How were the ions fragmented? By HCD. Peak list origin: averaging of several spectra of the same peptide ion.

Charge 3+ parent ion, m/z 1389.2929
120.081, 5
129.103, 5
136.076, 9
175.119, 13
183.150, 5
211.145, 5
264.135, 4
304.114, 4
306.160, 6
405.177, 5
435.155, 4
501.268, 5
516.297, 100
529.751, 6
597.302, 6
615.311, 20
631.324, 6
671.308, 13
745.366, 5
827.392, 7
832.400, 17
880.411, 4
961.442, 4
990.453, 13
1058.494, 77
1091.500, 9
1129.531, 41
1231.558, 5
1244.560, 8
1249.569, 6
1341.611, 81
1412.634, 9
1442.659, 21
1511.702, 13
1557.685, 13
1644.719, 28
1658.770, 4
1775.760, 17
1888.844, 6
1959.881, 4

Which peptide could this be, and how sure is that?
VTGDKNPDYTGTYVFTNDFAALMSDTPDAPESNDPLMR
ID confidence: very strong, 99%
Also possible: none

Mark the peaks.
516.297 y4+, 1341.611 y12+, 1058.494 y9+, 1129.531 y10+, 1644.719 y15+, 1442.659 y13+, 615.311 b6+, 1775.760 y16+, 832.400 y7+, 175.119 y1+, 1557.685 y14+, 1511.702 b14+, 990.453 b9+, 671.308 y12++, 136.076 immonium Y, 1412.634 b13+, 1091.500 b10+, 1244.560 y11+, 827.392 b8+, 1888.844 y17+, 1249.569 b12+, 631.324 y5+, 529.751 y9++, 597.302 b6-H2O+, 306.160 y2+, 120.081 immonium F, 501.268 b5+, 405.177 int DFAA, 1231.558 b12-H2O+, 745.366 y6+, 183.150 int PL-CO, 211.145 int PL, 1959.881 y18+, 961.442 y8+, 1658.770 b15+, 880.411 b16++, 435.155 int MSDT, 304.114 int SDT

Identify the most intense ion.
m/z 516.297 is identified as y4+, representing the last 4 residues (PLMR), charge 1+.

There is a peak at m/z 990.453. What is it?
m/z 990.453, ion b9+, the first 9 residues (VTGDKNPDY), charge 1+.

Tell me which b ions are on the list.
b5, b6, b8, b9, b10, b12, b13, b14, b15 and b16.